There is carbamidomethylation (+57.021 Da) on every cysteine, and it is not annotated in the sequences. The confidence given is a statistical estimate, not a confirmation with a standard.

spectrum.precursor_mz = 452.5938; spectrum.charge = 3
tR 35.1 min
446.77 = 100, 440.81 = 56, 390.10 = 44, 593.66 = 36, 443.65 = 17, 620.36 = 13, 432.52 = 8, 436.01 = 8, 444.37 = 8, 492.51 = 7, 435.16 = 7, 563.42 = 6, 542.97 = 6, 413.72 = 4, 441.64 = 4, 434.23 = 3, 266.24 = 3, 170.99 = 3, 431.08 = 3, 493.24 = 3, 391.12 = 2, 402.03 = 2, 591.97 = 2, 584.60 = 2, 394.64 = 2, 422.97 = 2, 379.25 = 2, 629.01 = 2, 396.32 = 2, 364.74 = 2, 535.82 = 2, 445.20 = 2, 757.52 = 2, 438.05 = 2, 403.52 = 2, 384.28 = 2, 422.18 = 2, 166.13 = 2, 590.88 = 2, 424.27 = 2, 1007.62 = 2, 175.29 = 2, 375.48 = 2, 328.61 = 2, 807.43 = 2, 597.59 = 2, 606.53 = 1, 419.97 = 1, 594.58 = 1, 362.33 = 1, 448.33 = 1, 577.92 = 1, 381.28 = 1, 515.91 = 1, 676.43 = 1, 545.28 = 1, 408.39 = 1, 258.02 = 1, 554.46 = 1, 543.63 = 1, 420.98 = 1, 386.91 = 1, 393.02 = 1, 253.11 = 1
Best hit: VATTIIPEAERR
Confidence: 0.99
Modifications: none; Theoretical neutral mass: 1354.7569 Da; Backbone bonds with an ion: 5 of 11; Protein's organism: Trypanosoma brucei; Neutral mass: 1354.760 Da
Matched peaks:
266.24  y4(2+)
436.01  y7(2+)
492.51  y8(2+)
542.97  y9(2+)
593.66  y10(2+)
170.99  b2
390.10  y10-H2O(3+)
446.77  parent-H2O(3+)

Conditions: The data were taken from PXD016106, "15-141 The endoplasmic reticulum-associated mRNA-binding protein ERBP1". The sample was sourced from Trypanosoma brucei. The sample: material: bloodstream-form cells, affinity-purified protein complexes; extract: tandem affinity purification eluate. Protease for the digest: trypsin. The fragmentation method was CID, and the measurements were made on LTQ Orbitrap. Fragment m/z values are accurate only to about 0.5.